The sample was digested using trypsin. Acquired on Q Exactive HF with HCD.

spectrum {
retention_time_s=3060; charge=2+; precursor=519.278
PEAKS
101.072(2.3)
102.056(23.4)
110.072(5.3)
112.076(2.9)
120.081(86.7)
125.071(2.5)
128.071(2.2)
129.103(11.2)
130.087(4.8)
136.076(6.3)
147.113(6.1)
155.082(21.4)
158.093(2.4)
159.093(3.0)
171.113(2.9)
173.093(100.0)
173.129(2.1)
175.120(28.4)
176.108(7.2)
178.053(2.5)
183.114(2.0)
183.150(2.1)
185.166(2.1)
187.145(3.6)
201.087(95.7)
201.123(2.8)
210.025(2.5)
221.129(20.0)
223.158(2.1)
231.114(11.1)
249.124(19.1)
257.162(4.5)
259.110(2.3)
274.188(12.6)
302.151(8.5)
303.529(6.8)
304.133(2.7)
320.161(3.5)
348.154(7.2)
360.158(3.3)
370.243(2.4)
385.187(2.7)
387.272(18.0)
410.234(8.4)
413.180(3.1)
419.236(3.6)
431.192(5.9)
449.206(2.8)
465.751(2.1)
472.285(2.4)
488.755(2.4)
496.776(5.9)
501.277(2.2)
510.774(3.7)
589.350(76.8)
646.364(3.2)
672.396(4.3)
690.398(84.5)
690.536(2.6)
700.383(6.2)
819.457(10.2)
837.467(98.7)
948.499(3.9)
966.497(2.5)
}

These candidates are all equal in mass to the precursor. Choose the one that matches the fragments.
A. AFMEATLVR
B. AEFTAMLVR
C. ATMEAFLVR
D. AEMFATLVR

Answer: B
Ion types: b and y; matched: 4 for A, 10 for B, 6 for C and 7 for D.

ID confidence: 99%
Marked peaks: 175.120 -> y1; 274.188 -> y2; 387.272 -> y3; 589.350 -> y5; 690.398 -> y6; 837.467 -> y7; 419.236 -> y7++; 201.087 -> b2; 348.154 -> b3; 449.206 -> b4; 158.093 -> y1-NH3; 257.162 -> y2-NH3; 370.243 -> y3-NH3; 819.457 -> y7-H2O; 410.234 -> y7-H2O++; 948.499 -> y8-H2O; 431.192 -> b4-H2O; 173.093 -> a2; 320.161 -> a3; 221.129 -> int. FT-CO; 231.114 -> int. FT-H2O; 249.124 -> int. FT; 304.133 -> int. TAM; 102.056 -> immonium E; 120.081 -> immonium F